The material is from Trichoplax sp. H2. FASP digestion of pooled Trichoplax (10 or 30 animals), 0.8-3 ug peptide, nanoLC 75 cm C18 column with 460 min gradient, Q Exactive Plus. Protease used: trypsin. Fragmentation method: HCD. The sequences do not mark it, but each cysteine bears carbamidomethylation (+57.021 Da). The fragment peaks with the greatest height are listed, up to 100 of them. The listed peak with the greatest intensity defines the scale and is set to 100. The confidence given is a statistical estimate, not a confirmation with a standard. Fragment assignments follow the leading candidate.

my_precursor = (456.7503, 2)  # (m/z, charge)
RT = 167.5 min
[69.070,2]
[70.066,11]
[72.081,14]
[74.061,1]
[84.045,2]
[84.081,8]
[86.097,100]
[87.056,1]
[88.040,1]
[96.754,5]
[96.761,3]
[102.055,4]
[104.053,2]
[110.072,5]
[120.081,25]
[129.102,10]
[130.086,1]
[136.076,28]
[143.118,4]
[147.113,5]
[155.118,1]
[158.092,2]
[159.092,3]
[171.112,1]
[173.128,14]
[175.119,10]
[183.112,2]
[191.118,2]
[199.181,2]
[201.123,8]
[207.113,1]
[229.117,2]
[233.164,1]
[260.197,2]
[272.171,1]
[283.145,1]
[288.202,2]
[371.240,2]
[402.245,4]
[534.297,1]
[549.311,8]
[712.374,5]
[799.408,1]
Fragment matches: y1 = 175.119; y2 = 288.202; y3 = 402.245; y4 = 549.311; y5 = 712.374; y6 = 799.408; b2 = 201.123; y1-NH3 = 158.092; b2-H2O = 183.112; a2 = 173.128; imm. L/I = 86.097; imm. N = 87.056; imm. F = 120.081; imm. Y = 136.076
Possible peptides: {"LSYFNLR": 0.99}
Modified residues: none; Theoretical neutral mass: 911.4865 Da; Precursor error: -0.5 ppm; Source protein: Uncharacterized protein (TRIADDRAFT_37628, B3RW70); Position in protein: 6-12; Observed mass: 911.486 Da; Order taken from the database: none